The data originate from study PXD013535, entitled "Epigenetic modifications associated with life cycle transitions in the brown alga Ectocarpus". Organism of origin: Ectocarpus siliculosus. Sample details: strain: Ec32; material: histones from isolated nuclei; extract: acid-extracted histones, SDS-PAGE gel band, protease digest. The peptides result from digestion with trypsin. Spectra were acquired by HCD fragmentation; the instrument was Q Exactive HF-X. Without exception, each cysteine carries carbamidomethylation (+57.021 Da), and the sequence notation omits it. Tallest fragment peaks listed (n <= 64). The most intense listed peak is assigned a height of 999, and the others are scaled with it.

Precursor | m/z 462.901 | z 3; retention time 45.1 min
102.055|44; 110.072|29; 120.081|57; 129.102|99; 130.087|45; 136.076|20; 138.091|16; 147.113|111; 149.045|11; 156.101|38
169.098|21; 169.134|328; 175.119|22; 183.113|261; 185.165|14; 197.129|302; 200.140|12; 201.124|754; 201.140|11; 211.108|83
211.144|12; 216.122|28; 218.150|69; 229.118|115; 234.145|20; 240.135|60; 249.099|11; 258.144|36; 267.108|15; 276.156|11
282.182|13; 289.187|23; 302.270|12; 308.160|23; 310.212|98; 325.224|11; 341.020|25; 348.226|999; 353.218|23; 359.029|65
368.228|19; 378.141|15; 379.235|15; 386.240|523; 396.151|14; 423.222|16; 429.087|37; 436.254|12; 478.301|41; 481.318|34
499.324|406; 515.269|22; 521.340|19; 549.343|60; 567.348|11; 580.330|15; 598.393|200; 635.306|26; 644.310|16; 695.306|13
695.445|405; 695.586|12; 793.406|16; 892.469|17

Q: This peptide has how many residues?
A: Residue count: 11.

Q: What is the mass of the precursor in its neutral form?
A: 1385.681 Da, calculated as (m/z − 1.00728) × 3.

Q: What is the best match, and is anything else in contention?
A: VEEHVQELFEK
Probability: 99%
Also possible: nothing close

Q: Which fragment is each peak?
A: y1 (147.11), y2 (276.16), y3 (423.22), y6 (793.41), y7 (892.47), y8 2+ (515.27), y10 2+ (644.31), b2 (229.12), y1-H2O (129.10), y1-NH3 (130.09), y2-H2O (258.14), y10-H2O 2+ (635.31), b2-H2O (211.11), a2 (201.12), int. EEH-H2O (378.14), int. EEH (396.15), imm E (102.06), imm H (110.07), imm F (120.08)
Likely co-fragmented peptide: EVPVLPAAK, charge 2, m/z 462.28; its peaks: y2 (218.15), y3 (289.19), y4 (386.24), y5 (499.32), y6 (598.39), y7 (695.45)